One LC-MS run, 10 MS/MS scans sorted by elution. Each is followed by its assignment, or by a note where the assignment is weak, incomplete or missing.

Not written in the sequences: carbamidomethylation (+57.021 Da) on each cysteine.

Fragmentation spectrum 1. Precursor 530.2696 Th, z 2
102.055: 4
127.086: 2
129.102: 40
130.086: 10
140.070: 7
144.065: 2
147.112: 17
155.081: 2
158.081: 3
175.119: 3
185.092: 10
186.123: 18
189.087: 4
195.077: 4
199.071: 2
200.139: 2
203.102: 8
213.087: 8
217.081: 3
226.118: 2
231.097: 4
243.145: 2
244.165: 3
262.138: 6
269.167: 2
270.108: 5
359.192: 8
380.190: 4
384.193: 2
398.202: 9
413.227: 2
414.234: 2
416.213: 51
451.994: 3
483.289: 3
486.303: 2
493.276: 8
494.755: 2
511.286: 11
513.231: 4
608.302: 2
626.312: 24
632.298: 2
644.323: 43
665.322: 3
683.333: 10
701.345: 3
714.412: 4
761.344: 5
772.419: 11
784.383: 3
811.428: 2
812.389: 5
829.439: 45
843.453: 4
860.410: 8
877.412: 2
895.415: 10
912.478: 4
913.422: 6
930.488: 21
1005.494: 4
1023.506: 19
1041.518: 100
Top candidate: ETGKLDGPDK (prob. 99%)
Explained peaks:
* 102.055 = a1
* 127.086 = GP-28 internal
* 129.102 = y1-18
* 130.086 = y1-17
* 147.112 = y1
* 155.081 = GP internal
* 186.123 = GK internal
* 203.102 = a2
* 213.087 = b2-18
* 231.097 = b2
* 262.138 = y2
* 270.108 = b3-18
* 359.192 = y3
* 398.202 = b4-18
* 414.234 = GKLD internal
* 416.213 = b4
* 511.286 = b5-18
* 513.231 = y5-18
* 626.312 = b6-18
* 644.323 = b6
* 683.333 = b7-18
* 701.345 = b7
* 772.419 = y7
* 811.428 = y8-18
* 829.439 = y8
* 895.415 = b9-18
* 912.478 = y9-18
* 913.422 = b9
* 930.488 = y9

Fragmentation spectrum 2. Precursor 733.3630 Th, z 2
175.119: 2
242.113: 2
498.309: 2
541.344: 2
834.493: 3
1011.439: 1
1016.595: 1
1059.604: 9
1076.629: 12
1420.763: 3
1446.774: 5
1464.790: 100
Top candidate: LLIDPNCSGHSPR (prob. 60%)
Explained peaks:
* 175.119 = y1
* 1011.439 = y9

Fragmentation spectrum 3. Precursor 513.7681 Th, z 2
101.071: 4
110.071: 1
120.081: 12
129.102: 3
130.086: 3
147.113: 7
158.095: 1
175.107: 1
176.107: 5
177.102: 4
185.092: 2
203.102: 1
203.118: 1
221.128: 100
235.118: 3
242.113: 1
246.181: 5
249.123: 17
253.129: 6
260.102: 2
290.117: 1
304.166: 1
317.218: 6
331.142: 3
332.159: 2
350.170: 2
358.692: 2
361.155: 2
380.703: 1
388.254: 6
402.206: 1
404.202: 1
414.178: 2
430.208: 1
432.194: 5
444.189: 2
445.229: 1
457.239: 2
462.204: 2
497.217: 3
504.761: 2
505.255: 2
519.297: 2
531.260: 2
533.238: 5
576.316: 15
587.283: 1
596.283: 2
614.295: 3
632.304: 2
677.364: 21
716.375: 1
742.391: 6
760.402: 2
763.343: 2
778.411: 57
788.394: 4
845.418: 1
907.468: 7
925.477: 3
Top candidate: TFTTGMAAVK (prob. 99%)
Explained peaks:
* 120.081 = imm(F)
* 129.102 = y1-18
* 130.086 = y1-17
* 147.113 = y1
* 175.107 = TT-28 internal
* 185.092 = TT-18 internal
* 203.102 = TT internal
* 221.128 = a2
* 246.181 = y2
* 249.123 = b2
* 290.117 = TGM internal
* 317.218 = y3
* 331.142 = GMAA internal
* 332.159 = b3-18
* 350.170 = b3
* 361.155 = TGMA internal
* 380.703 = y8-18^2
* 388.254 = y4
* 504.761 = precursor-18^2
* 505.255 = precursor-17^2
* 519.297 = y5
* 576.316 = y6
* 677.364 = y7
* 760.402 = y8-18
* 763.343 = b8-18
* 778.411 = y8
* 907.468 = y9-18
* 925.477 = y9

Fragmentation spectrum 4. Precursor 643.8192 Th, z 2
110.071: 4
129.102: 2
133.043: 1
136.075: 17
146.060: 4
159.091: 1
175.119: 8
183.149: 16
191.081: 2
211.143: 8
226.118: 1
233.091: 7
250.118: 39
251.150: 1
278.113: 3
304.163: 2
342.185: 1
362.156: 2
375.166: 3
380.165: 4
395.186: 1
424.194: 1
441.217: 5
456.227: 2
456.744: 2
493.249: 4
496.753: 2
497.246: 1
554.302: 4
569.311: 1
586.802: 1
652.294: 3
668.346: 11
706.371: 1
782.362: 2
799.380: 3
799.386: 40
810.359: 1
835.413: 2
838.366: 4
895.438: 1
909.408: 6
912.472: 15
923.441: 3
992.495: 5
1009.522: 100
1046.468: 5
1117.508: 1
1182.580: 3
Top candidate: NYPIMNLHER (prob. 99%)
Explained peaks:
* 110.071 = imm(H)
* 136.075 = imm(Y)
* 175.119 = y1
* 183.149 = PI-28 internal
* 211.143 = PI internal
* 250.118 = a2
* 251.150 = LH internal
* 278.113 = b2
* 304.163 = y2
* 342.185 = PIM internal
* 375.166 = b3
* 424.194 = y3-17
* 441.217 = y3
* 456.227 = PIMN internal
* 456.744 = y7^2
* 496.753 = y8-17^2
* 554.302 = y4
* 569.311 = PIMNL internal
* 586.802 = y9^2
* 668.346 = y5
* 706.371 = PIMNLH internal
* 782.362 = y6-17
* 799.386 = y6
* 895.438 = y7-17
* 912.472 = y7
* 992.495 = y8-17
* 1009.522 = y8

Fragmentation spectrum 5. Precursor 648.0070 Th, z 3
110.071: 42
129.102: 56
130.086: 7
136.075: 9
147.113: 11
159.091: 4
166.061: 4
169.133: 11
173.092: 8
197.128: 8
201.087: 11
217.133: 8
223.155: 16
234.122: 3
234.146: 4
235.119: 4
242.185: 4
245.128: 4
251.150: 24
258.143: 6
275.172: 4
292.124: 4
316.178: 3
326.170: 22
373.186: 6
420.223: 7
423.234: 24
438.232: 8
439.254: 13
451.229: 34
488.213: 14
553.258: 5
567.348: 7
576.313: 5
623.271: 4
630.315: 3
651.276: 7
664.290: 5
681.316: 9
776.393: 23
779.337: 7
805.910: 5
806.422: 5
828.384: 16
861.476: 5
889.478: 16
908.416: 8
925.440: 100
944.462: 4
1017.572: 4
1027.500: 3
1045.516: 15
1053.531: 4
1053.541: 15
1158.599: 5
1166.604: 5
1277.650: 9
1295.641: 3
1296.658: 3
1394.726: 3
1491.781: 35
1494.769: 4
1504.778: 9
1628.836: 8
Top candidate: AELHPVELKPFQDYQK (prob. 99%)
Explained peaks:
* 110.071 = imm(H)
* 129.102 = y1-18
* 130.086 = y1-17
* 136.075 = imm(Y)
* 147.113 = y1
* 169.133 = PV-28 internal
* 173.092 = a2
* 197.128 = PV internal
* 201.087 = b2
* 217.133 = PF-28 internal
* 223.155 = LH-28 internal
* 235.119 = HP internal
* 242.185 = LK internal
* 245.128 = PF internal
* 251.150 = LH internal
* 258.143 = y2-17
* 275.172 = y2
* 326.170 = PVE internal
* 373.186 = PFQ internal
* 420.223 = y3-18
* 423.234 = a4
* 438.232 = y3
* 439.254 = PVEL internal
* 451.229 = b4
* 488.213 = PFQD internal
* 553.258 = y4
* 567.348 = PVELK internal
* 651.276 = PFQDY internal
* 664.290 = y5-17
* 681.316 = y5
* 776.393 = b7
* 779.337 = PFQDYQ internal
* 805.910 = y13-18^2
* 806.422 = y13-17^2
* 828.384 = y6
* 861.476 = a8
* 889.478 = b8
* 908.416 = y7-17
* 925.440 = y7
* 1017.572 = b9
* 1053.541 = y8
* 1166.604 = y9
* 1277.650 = y10-18
* 1295.641 = y10
* 1394.726 = y11
* 1491.781 = y12
* 1504.778 = b13
* 1628.836 = y13

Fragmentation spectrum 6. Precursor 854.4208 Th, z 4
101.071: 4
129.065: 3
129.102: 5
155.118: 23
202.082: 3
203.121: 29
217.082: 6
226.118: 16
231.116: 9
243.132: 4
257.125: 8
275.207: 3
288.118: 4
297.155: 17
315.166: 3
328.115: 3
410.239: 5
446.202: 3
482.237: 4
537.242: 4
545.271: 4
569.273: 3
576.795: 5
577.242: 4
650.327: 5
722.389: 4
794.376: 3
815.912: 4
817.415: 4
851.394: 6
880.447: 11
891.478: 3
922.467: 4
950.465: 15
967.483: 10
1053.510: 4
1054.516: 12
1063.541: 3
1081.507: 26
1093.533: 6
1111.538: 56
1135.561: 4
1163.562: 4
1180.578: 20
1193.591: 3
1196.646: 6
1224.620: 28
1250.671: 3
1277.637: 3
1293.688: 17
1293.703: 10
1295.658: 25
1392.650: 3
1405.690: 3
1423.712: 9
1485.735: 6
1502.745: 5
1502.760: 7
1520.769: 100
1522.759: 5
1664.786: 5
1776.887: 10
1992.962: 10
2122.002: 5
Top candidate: VMSNLVEHNGVLESEAGQPQALGSSGTCSSLKK (prob. 99%)
Explained peaks:
* 101.071 = imm(Q)
* 129.065 = AG internal
* 129.102 = y1-18
* 202.082 = SN internal
* 203.121 = a2
* 217.082 = ES internal
* 226.118 = QP internal
* 231.116 = b2
* 243.132 = LE internal
* 257.125 = AGQ internal
* 275.207 = y2
* 288.118 = SEA internal
* 297.155 = PQA internal
* 315.166 = SNL internal
* 410.239 = PQAL internal
* 446.202 = MSNL internal
* 545.271 = b5
* 722.389 = y6
* 815.912 = y16-18^2
* 880.447 = y8
* 950.465 = y9-17
* 967.483 = y9
* 1053.510 = a10
* 1054.516 = y10
* 1081.507 = b10
* 1093.533 = y11-18
* 1111.538 = y11
* 1180.578 = b11
* 1224.620 = y12
* 1277.637 = y13-18
* 1295.658 = y13
* 1423.712 = y14
* 1502.760 = y15-18
* 1520.769 = y15
* 1776.887 = y18
* 1992.962 = y20
* 2122.002 = y21

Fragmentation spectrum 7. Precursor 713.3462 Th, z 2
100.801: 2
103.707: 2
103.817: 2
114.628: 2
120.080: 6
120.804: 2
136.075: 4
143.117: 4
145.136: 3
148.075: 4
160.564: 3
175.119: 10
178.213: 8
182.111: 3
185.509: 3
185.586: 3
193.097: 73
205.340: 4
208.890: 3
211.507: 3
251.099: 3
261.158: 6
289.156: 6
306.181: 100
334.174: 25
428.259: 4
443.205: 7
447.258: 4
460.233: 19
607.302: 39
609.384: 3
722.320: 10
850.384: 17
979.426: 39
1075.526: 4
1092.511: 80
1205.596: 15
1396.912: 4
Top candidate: GYILQEDGRSCK (prob. 80%); or GYILEQDGRSCK (prob. 5%)
Explained peaks (first sequence):
* 136.075 = imm(Y)
* 193.097 = a2
* 306.181 = a3
* 334.174 = b3
* 447.258 = b4
* 607.302 = y5
* 722.320 = y6
* 979.426 = y8
* 1092.511 = y9
* 1205.596 = y10

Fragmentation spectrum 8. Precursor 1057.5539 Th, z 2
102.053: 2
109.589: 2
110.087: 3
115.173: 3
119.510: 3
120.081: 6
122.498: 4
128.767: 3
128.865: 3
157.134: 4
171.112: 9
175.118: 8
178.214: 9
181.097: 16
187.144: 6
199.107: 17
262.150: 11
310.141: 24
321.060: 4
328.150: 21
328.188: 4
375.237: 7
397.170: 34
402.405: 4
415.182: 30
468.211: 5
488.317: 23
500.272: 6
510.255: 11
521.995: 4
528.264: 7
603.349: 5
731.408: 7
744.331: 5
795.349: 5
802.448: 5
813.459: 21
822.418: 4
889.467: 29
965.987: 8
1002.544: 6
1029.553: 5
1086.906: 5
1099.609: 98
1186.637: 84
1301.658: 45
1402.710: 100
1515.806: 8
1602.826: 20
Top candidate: AIPTESITDSPISAQDLLSR (prob. 99%)
Explained peaks:
* 102.053 = imm(E)
* 157.134 = a2
* 171.112 = PT-28 internal
* 175.118 = y1
* 181.097 = PT-18 internal
* 199.107 = PT internal
* 262.150 = y2
* 310.141 = PTE-18 internal
* 328.150 = PTE internal
* 375.237 = y3
* 415.182 = PTES internal
* 488.317 = y4
* 528.264 = PTESI internal
* 603.349 = y5
* 731.408 = y6
* 802.448 = y7
* 889.467 = y8
* 1002.544 = y9
* 1099.609 = y10
* 1186.637 = y11
* 1301.658 = y12
* 1402.710 = y13
* 1515.806 = y14
* 1602.826 = y15

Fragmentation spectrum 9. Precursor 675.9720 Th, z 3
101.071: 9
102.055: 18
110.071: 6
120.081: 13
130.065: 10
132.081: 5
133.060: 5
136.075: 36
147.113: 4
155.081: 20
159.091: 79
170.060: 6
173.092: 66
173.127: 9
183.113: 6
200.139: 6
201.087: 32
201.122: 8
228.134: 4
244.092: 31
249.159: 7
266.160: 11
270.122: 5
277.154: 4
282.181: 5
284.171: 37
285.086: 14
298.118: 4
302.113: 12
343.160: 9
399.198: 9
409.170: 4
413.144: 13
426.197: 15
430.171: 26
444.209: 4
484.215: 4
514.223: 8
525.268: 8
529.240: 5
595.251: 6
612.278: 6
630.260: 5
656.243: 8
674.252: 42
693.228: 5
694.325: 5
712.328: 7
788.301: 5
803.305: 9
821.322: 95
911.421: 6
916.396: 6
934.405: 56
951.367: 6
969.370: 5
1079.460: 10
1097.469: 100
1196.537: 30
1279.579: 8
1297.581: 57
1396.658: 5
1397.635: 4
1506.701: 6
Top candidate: AEWDQVTVYLFCDDHK (prob. 99%)
Explained peaks:
* 101.071 = imm(Q)
* 102.055 = imm(E)
* 110.071 = imm(H)
* 120.081 = imm(F)
* 136.075 = imm(Y)
* 147.113 = y1
* 159.091 = imm(W)
* 173.092 = a2
* 173.127 = VT-28 internal
* 183.113 = VT-18 internal
* 200.139 = QV-28 internal
* 201.087 = b2
* 201.122 = VT internal
* 228.134 = QV internal
* 244.092 = DQ internal
* 249.159 = YL-28 internal
* 266.160 = y2-18
* 277.154 = YL internal
* 284.171 = y2
* 302.113 = WD internal
* 343.160 = DQV internal
* 399.198 = y3
* 430.171 = WDQ internal
* 444.209 = DQVT internal
* 514.223 = y4
* 529.240 = WDQV internal
* 656.243 = y5-18
* 674.252 = y5
* 803.305 = y6-18
* 821.322 = y6
* 911.421 = b8-18
* 916.396 = y7-18
* 934.405 = y7
* 1079.460 = y8-18
* 1097.469 = y8
* 1196.537 = y9
* 1279.579 = y10-18
* 1297.581 = y10
* 1396.658 = y11
* 1506.701 = y12-18

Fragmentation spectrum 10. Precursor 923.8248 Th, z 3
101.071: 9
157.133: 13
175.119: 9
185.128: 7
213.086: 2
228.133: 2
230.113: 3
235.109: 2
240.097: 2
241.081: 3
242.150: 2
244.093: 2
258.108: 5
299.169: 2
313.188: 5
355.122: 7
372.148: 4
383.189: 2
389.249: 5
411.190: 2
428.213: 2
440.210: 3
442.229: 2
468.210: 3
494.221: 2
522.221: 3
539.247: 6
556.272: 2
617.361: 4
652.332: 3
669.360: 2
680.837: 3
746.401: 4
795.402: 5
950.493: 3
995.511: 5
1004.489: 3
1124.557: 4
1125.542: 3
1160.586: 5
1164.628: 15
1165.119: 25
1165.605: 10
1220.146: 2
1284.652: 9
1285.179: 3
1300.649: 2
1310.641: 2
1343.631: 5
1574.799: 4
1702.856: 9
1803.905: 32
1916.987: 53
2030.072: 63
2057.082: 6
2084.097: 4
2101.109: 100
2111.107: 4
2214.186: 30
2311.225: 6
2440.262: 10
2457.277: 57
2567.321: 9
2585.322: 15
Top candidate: ALQENLALLTQTLAEREEEVETLR (prob. 99%)
Explained peaks:
* 101.071 = imm(Q)
* 157.133 = a2
* 175.119 = y1
* 185.128 = b2
* 228.133 = NL internal
* 230.113 = TQ internal
* 240.097 = QE-18 internal
* 242.150 = LQ internal
* 244.093 = EN internal
* 258.108 = QE internal
* 299.169 = NLA internal
* 313.188 = b3
* 372.148 = QEN internal
* 389.249 = y3
* 428.213 = ENLA internal
* 442.229 = b4
* 539.247 = b5-17
* 556.272 = b5
* 617.361 = y5
* 652.332 = b6-17
* 669.360 = b6
* 680.837 = y11^2
* 746.401 = y6
* 950.493 = y16-17^2
* 1004.489 = y8
* 1160.586 = y9
* 1164.628 = y20^2
* 1220.146 = y21-18^2
* 1284.652 = y22-17^2
* 1343.631 = y11-17
* 1574.799 = y13
* 1702.856 = y14
* 1803.905 = y15
* 1916.987 = y16
* 2030.072 = y17
* 2084.097 = y18-17
* 2101.109 = y18
* 2214.186 = y19
* 2311.225 = y20-17
* 2440.262 = y21-17
* 2457.277 = y21
* 2567.321 = y22-18
* 2585.322 = y22

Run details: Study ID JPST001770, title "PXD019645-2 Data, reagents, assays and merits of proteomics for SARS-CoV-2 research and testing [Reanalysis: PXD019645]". Digestion was done with trypsin. For these measurements the instrument was Orbitrap Fusion Lumos.